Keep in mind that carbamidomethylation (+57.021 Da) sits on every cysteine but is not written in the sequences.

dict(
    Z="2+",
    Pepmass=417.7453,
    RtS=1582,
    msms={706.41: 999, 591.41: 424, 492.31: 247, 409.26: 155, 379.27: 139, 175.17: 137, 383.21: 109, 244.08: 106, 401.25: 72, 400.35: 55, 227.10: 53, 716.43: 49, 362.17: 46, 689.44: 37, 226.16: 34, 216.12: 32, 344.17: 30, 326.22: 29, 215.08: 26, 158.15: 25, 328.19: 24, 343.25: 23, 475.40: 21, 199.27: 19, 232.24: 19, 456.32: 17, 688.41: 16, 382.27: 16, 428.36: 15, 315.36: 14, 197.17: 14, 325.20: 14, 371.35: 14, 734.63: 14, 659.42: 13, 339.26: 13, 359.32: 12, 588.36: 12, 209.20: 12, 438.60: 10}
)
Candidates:
1) KDVLFGR: almost certain, 99%
Modifications: none | Monoisotopic mass: 833.4759 Da | Precursor mass error: +0.1 ppm | Matched intensity: 77% | Bond coverage: 5 of 6 | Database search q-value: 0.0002 | Order not fixed by the main ion series: F5-G6
Fragment ions:
  706.41 y6
  591.41 y5
  492.31 y4
  379.27 y3
  175.17 y1
  244.08 b2
  227.10 b2-NH3
  362.17 y3-NH3
  689.44 y6-NH3
  226.16 b2-H2O
  216.12 a2
  326.22 b3-NH3
  215.08 y2-NH3
  158.15 y1-NH3
  343.25 b3
  475.40 y4-NH3
  456.32 b4

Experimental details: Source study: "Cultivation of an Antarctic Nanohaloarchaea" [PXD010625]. The sample: run type: fraction series; organism: Candidatus Nanohaloarchaeum antarcticus with Halorubrum lacusprofundi (enrichment co-culture); material: cells (whole cell protein extract); extract: SDS-PAGE gel slice, in-gel trypsin digest; fraction: gel slice 95-175 kDa. Cleaved with trypsin. Spectra from Orbitrap Fusion Lumos. MS2 resolution: low (0.5 m/z tolerance).